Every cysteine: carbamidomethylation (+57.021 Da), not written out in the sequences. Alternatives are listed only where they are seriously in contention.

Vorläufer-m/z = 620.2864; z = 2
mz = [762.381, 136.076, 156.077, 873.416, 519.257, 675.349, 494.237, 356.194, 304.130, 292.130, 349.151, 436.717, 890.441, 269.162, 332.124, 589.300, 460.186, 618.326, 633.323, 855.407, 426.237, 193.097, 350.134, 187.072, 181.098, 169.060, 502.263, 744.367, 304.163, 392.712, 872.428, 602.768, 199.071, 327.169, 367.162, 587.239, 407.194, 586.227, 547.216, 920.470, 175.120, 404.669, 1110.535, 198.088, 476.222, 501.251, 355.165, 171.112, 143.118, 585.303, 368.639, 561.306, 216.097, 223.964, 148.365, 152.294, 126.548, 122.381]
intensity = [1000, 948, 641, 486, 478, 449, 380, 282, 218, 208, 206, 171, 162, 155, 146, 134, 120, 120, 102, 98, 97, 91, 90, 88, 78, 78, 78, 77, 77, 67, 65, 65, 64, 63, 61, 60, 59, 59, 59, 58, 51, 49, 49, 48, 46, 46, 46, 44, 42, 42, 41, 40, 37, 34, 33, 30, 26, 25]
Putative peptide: EGYQSGVYSIH (firm, 99%)
Precursor error: +1.2 ppm | Explained intensity: 72% | Backbone bonds with an ion: 10 of 10 | Measured neutral mass: 1238.558 Da | Specificity: one end was not made by the enzyme | Order not shown by the fragments: none
Fragment matches: imm(Y) = 136.076, y1 = 156.077, b2-H2O = 169.060, b2 = 187.072, internal QS-H2O = 198.088, internal QS = 216.097, y2 = 269.162, internal YQ = 292.130, b3-H2O = 332.124, internal GYQ = 349.151, b3 = 350.134, y3 = 356.194, internal SGVY = 407.194, y8-H2O++ = 436.717, b4-H2O = 460.186, y4-H2O = 501.251, y4 = 519.257, b5-H2O = 547.216, y5 = 618.326, y6 = 675.349, y7-H2O = 744.367, y7 = 762.381, y8-H2O = 872.428, y8-NH3 = 873.416, y8 = 890.441, y10 = 1110.535

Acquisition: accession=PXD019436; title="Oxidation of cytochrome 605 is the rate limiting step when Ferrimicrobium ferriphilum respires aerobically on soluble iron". The sample analysed here came from Ferrimicrobium acidiphilum DSM 19497. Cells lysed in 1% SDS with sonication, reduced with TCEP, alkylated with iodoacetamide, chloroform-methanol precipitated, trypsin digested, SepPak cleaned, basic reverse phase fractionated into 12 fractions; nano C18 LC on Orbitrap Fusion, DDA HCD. Conditions of this sample: strain: DSM 19497; material: cells. Digestion of the proteins employed trypsin. Fragmentation: HCD; instrument: Orbitrap Fusion.